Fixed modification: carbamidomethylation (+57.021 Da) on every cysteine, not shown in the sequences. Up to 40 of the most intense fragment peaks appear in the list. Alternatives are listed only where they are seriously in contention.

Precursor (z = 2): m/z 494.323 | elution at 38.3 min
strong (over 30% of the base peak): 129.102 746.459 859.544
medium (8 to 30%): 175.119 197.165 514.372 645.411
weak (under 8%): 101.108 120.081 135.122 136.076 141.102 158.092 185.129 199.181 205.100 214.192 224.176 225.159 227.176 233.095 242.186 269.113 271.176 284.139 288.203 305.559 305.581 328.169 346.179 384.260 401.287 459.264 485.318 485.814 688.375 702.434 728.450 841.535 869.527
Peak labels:
101.108	a1
158.092	y1-NH3
175.119	y1
199.181	int(II-CO)
205.100	int(TM-CO)
214.192	a2
224.176	b2-H2O
225.159	b2-NH3
227.176	int(II)
233.095	int(TM)
242.186	b2
271.176	y2-NH3
288.203	y2
328.169	int(ITM-H2O)
346.179	int(ITM)
384.260	y3-NH3
401.287	y3
459.264	int(ITMI)
485.318	p-H2O²⁺
485.814	p-NH3²⁺
514.372	y4
645.411	y5
728.450	y6-H2O
746.459	y6
841.535	y7-H2O
859.544	y7
Peptide: KITMIILR (prob. 99%)
Molecular formula: C45H86N12O10S
Monoisotopic mass: 986.6311 Da
Intensity explained: 60%
Bond coverage: 7 of 7
Protein: Extracellular matrix protein 2 (Ecm2, Q5FW85)
Protein positions: 481-488
Order not fixed by the main ion series: none

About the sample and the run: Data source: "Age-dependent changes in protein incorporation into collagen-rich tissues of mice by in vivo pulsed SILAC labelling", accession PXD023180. The sample comes from Mus musculus. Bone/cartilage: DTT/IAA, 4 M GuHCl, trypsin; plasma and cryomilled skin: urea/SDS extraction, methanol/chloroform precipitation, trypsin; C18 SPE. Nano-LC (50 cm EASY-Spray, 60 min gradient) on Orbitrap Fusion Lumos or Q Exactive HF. Experimental condition: treatment: pulsed SILAC heavy lysine diet. Peptides were generated by digestion with trypsin. The spectra were recorded with HCD fragmentation.